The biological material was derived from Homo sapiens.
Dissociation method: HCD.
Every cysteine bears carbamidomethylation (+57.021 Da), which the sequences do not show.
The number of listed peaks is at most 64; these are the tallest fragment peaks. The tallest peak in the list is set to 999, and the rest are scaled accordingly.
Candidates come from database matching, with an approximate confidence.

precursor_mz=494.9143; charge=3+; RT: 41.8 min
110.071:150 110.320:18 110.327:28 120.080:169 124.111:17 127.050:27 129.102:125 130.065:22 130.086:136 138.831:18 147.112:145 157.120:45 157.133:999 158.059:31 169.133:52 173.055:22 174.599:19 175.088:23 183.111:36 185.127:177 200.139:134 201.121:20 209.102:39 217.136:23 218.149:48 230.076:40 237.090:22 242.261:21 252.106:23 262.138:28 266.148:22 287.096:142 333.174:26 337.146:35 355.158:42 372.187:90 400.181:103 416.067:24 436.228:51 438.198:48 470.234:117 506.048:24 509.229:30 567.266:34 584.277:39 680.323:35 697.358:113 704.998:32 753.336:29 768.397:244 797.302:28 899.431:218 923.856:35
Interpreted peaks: {"110.07": "immonium H", "129.10": "y1-H2O", "130.09": "y1-NH3", "147.11": "y1", "157.13": "a2", "173.06": "GD internal", "185.13": "b2", "209.10": "HA internal", "230.08": "DN internal", "252.11": "NH internal", "262.14": "y2", "287.10": "GDN internal", "333.17": "y3", "400.18": "LGDN internal", "436.23": "ALNH internal", "470.23": "y4", "584.28": "y5", "697.36": "y6", "768.40": "y7", "899.43": "y8"}
Assignment: ALGDNLMALNHADK [high, 99%]
Mods: none; Precursor error: -5.8 ppm; Matched intensity: 70%; Backbone bonds with an ion: 9 of 13; Precursor neutral mass: 1481.721 Da